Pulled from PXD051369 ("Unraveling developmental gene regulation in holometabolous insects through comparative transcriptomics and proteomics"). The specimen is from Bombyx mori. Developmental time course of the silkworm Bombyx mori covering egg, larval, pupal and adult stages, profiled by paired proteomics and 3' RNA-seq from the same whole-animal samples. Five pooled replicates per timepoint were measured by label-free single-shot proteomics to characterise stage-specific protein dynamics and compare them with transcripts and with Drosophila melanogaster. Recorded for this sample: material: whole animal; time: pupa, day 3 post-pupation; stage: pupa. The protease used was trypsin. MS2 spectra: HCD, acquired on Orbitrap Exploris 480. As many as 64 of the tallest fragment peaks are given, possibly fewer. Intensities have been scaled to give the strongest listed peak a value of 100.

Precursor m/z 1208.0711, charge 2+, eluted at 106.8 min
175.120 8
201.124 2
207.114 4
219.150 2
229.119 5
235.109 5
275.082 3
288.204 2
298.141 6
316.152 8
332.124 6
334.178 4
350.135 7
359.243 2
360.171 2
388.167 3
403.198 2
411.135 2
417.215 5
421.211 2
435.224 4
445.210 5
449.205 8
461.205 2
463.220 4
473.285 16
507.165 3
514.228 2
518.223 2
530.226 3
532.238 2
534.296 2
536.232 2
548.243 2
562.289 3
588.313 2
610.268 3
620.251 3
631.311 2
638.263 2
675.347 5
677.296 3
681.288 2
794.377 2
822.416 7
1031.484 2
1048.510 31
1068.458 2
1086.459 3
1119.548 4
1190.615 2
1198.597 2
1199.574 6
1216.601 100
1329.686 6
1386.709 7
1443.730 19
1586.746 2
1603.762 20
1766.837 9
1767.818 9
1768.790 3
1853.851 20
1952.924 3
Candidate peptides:
  IDSFVSYC(cam)GGLPAPEFSDNALR (99%)
Mods: carbamidomethylation on C8
Elemental formula: C107H159N27O35S
Calculated mass: 2414.1213 Da
Bonds covered: 19 of 21
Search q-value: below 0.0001
Taxon: Bombyx mori
Neutral mass: 2414.128 Da
Residues whose order the peaks leave open: I1-D2, P14-E15
Interpreted peaks: y(1) 175.120; a(2) 201.124; int. SF-CO 207.114; b(2) 229.119; int. SF 235.109; int. C(cam)GG 275.082; y(2) 288.204; b(3)-H2O 298.141; b(3) 316.152; int. DSF-H2O 332.124; int. SFV 334.178; int. DSF 350.135; y(3) 359.243; int. C(cam)GGL 388.167; int. SYC(cam) 411.135; int. SFVS 421.211; a(4) 435.224; b(4)-H2O 445.210; int. DSFV 449.205; int. PEFS 461.205; b(4) 463.220; y(4) 473.285; a(5) 534.296; b(5) 562.289; y(5) 588.313; b(6)-H2O 631.311; y(6) 675.347; b(7)-H2O 794.377; y(7) 822.416; y(9)-NH3 1031.484; y(9) 1048.510; b(10)-H2O 1068.458; b(10) 1086.459; y(10) 1119.548; y(11)-H2O 1198.597; y(11) 1216.601; y(12) 1329.686; y(13) 1386.709; y(14) 1443.730; y(15)-NH3 1586.746; y(15) 1603.762; y(16) 1766.837; y(17) 1853.851; y(18) 1952.924